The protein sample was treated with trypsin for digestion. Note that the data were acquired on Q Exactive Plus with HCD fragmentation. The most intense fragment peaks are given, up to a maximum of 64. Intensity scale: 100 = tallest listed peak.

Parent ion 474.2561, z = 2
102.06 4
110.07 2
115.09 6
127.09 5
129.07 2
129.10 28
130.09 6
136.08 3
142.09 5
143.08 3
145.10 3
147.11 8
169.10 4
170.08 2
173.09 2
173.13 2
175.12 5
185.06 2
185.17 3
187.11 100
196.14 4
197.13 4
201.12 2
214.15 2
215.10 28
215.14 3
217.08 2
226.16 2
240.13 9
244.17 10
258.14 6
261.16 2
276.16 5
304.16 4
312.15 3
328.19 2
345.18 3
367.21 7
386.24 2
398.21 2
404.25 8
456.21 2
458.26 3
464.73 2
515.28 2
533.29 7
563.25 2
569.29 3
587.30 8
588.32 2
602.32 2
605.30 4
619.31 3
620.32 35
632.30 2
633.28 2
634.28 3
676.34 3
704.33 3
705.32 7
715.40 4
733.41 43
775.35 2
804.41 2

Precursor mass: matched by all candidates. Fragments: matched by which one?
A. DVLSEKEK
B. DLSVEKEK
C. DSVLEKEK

The answer is DVLSEKEK, option A. Counting the matched b and y ions gives 9 for A, 4 for B and 4 for C.

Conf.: 99%
Annotated peaks:
102.06 imm. E
129.10 y1-H2O
130.09 y1-NH3
147.11 y1
173.13 internal LS-CO
187.11 a2
201.12 internal LS
215.10 b2
217.08 internal SE
258.14 y2-H2O
276.16 y2
328.19 b3
345.18 internal SEK
367.21 y6²⁺
386.24 y3-H2O
404.25 y3
458.26 internal LSEK
515.28 y4-H2O
533.29 y4
602.32 y5-H2O
620.32 y5
715.40 y6-H2O
733.41 y6